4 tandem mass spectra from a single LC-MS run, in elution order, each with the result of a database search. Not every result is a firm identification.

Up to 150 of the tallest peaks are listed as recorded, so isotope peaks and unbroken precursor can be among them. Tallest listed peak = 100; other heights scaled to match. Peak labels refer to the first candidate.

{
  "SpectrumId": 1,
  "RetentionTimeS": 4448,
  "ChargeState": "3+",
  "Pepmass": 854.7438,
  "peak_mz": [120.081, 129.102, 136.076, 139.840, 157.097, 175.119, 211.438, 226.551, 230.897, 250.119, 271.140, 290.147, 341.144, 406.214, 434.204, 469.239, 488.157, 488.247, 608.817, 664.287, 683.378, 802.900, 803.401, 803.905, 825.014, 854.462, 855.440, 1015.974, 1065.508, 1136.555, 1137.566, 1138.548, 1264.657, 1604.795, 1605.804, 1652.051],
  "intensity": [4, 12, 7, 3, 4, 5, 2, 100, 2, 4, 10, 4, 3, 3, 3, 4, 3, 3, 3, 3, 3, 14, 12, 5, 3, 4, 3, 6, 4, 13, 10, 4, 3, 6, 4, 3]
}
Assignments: 175.119 y(1) +R; 290.147 y(2) +D; 664.287 y(6); 1136.555 y(10); 1264.657 y(11) +K; 1604.795 y(15); 802.900 y(15)²⁺; 157.097 b(2) +GV; 271.140 b(3) +N; 434.204 b(4) +Y; 129.102 a(2); 341.144 int(PGAD); 469.239 int(PGADK); 120.081 Imm-F; 136.076 Imm-Y; 803.401 y(15)²⁺ iso1; 803.905 y(15)²⁺ iso2; 1137.566 y(10) iso1; 1605.804 y(15) iso1
Candidate peptides: {"GVNYVDFYPGADKPYLVTASDDR": "90%"}

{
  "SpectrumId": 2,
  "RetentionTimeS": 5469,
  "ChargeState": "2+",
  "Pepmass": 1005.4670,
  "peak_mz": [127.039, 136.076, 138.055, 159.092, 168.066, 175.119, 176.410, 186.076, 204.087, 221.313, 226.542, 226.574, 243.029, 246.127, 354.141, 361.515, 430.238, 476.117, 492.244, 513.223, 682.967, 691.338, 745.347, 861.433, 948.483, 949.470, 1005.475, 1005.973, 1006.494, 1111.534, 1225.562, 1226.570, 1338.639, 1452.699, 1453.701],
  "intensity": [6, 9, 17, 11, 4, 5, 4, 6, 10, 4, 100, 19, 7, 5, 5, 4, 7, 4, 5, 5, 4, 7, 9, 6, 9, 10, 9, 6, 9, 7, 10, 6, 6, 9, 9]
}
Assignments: 175.119 y(1) +R; 948.483 y(8); 1111.534 y(9) +Y; 1225.562 y(10) +N; 1338.639 y(11) +L; 1452.699 y(12) +N; 354.141 b(3)-H2O; 136.076 Imm-Y; 159.092 Imm-W; 1226.570 y(10) iso1; 1453.701 y(12) iso1
Candidate peptides: {"EQNWNLNYAGIAQM[Oxidation]WR": "90%"}

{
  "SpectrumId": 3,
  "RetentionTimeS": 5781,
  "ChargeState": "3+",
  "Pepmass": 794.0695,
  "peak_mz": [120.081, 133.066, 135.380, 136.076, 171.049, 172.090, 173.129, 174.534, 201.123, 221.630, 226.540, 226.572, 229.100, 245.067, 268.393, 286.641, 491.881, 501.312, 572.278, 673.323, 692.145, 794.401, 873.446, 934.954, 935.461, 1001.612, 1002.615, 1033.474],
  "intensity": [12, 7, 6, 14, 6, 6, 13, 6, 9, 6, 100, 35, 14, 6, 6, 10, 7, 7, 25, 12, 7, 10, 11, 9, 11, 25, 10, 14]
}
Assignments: 572.278 y(5); 286.641 y(5)²⁺; 673.323 y(6) +T; 873.446 y(8) +SL; 1033.474 y(9) +C[Carbamidomethyl]; 934.954 y(17)²⁺; 935.461 y(17)²⁺ iso1
Candidate peptides: {"AVPMLPPALSEQLC[Carbamidomethyl]SLTPGQDR": "60%"}

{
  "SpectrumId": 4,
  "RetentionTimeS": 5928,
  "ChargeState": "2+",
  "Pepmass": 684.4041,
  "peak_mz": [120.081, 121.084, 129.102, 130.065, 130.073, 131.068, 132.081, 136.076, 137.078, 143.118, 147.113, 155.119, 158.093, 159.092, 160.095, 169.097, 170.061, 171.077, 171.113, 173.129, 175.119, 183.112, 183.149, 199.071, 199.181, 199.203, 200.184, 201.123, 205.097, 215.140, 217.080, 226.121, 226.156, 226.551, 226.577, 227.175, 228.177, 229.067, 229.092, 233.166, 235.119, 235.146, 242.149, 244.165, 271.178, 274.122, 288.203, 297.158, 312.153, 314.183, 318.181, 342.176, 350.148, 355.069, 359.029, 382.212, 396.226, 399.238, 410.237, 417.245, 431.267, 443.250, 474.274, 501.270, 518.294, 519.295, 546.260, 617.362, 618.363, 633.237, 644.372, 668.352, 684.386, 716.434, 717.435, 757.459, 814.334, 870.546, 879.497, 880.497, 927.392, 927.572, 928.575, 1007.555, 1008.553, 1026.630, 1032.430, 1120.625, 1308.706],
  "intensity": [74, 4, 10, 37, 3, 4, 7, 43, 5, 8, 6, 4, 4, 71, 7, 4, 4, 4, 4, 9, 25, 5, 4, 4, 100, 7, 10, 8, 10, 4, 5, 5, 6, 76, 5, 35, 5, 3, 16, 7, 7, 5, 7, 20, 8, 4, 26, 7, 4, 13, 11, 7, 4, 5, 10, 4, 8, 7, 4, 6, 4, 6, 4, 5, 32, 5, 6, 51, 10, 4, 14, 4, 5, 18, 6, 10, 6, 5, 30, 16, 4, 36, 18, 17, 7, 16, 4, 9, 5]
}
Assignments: 175.119 y(1) +R; 644.372 y(6); 757.459 y(7) +L; 870.546 y(8) +L; 927.572 y(9) +G; 1026.630 y(10) +V; 229.092 b(3) +GGN; 342.176 b(4) +L; 158.093 y(1)-NH3; 314.183 a(4); 928.575 y(9) iso1
Candidate peptides: {"GGNLVGLLGELLGR": "90%"}

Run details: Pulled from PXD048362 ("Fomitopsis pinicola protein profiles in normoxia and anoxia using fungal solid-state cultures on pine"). The sample analysed here came from Fomitopsis pinicola. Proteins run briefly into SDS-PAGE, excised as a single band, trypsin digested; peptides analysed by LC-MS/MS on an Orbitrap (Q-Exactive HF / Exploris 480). Digested with trypsin. Instrument = Orbitrap Exploris 480.